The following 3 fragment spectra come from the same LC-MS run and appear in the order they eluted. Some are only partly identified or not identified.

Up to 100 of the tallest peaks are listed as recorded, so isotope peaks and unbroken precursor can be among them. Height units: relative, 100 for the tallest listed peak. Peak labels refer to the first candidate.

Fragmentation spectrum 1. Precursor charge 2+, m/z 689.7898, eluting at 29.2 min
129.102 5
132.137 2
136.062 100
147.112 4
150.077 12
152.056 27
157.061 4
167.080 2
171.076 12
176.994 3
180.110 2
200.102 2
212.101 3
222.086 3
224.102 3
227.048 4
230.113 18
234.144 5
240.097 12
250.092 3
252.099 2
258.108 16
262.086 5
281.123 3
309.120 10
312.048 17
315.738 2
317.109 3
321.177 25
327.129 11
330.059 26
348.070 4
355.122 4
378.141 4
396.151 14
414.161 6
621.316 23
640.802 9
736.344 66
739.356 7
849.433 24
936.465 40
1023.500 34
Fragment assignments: 129.102 = y1-H2O, 147.112 = y1, 157.061 = b2-H3PO4, 234.144 = y2, 258.108 = b3-H3PO4, 317.109 = internal DSN, 321.177 = y3, 621.316 = y6, 640.802 = parent-H3PO4++, 736.344 = y7, 849.433 = y8, 936.465 = y9, 1023.500 = y10
Candidate peptides:
  SS[+79.9663]TSSIDSNVSSK (uncertain)
  S[+79.9663]STSSIDSNVSSK (outside chance)
Positional isomers that this scan does not fully resolve.
Measured neutral mass: 1377.565 Da

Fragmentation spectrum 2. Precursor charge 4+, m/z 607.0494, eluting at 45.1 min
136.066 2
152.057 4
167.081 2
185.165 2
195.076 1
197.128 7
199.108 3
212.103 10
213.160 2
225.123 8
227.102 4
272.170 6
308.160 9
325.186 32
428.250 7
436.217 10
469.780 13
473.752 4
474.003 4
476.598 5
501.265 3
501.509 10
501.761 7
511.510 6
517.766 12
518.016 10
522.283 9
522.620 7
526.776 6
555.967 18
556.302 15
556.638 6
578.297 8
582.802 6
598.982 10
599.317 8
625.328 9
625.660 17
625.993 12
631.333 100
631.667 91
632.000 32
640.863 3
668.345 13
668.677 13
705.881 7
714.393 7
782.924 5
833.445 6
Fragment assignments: 197.128 = a2, 199.108 = internal PE-CO, 225.123 = b2, 227.102 = internal PE, 272.170 = y2, 308.160 = b3-H3PO4, 436.217 = b4-H3PO4, 469.780 = y9++, 476.598 = y13+++, 522.283 = y14+++, 522.620 = y14+++ isotope, 555.967 = y15+++, 556.302 = y15+++ isotope, 556.638 = y15+++ 2nd isotope, 598.982 = y16+++, 599.317 = y16+++ isotope, 631.333 = y17+++, 631.667 = y17+++ isotope, 632.000 = y17+++ 2nd isotope, 640.863 = y12++, 705.881 = y13-NH3++, 714.393 = y13++, 782.924 = y14++, 833.445 = y15++
Candidate peptides:
  [-17.0265]-QLT[+79.9663]QPETHFGREPAAAISRPR (secure)
Chemical formula: C102H162N33O34P; Measured neutral mass: 2424.168 Da; Order not shown by the fragments: Q1-L2, T3-Q4, G10-E12, P13-R19, P20-R21

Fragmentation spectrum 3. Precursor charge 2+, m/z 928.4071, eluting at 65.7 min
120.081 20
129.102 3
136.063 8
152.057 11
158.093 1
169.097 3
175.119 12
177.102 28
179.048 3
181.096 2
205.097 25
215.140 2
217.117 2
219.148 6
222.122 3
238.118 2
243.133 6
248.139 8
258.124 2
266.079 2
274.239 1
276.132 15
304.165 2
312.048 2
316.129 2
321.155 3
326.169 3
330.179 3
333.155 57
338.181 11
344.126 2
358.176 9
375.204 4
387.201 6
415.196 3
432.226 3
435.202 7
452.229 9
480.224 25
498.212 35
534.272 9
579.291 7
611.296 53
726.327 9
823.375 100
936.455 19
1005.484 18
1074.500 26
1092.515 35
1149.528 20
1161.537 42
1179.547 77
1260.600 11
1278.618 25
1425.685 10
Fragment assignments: 120.081 = immonium F, 158.093 = y1-NH3, 175.119 = y1, 177.102 = a2, 205.097 = b2, 248.139 = internal FQ-CO, 276.132 = internal FQ, 316.129 = b3-NH3, 321.155 = y2-NH3, 326.169 = internal LPD, 333.155 = b3, 338.181 = y2, 375.204 = internal QFV, 452.229 = a4, 480.224 = b4, 498.212 = y3, 579.291 = b5, 611.296 = y4, 726.327 = y5, 823.375 = y6, 936.455 = y7, 1005.484 = y8-H3PO4, 1092.515 = y9-H3PO4, 1179.547 = y10-H3PO4, 1278.618 = y11-H3PO4, 1425.685 = y12-H3PO4
Candidate peptides:
  GFQFVSSS[+79.9663]LPDIC[+57.0215]YR (probable)
  GFQFVSS[+79.9663]SLPDIC[+57.0215]YR (outside chance)
Positional isomers that this scan does not fully resolve.
Chemical formula: C80H119N20O27PS; Measured neutral mass: 1854.800 Da; Order not shown by the fragments: G1-F2, S6-S8

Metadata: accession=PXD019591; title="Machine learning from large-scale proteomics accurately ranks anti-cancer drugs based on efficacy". The sample was sourced from Homo sapiens. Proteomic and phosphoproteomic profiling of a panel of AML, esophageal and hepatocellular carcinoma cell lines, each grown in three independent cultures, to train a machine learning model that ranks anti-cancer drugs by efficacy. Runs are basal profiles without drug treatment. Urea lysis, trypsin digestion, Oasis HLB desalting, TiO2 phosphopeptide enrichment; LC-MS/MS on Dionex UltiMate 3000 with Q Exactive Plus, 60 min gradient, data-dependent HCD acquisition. Recorded for this sample: material: cancer cell line. Digestion: trypsin. The instrument in this experiment was Q Exactive Plus.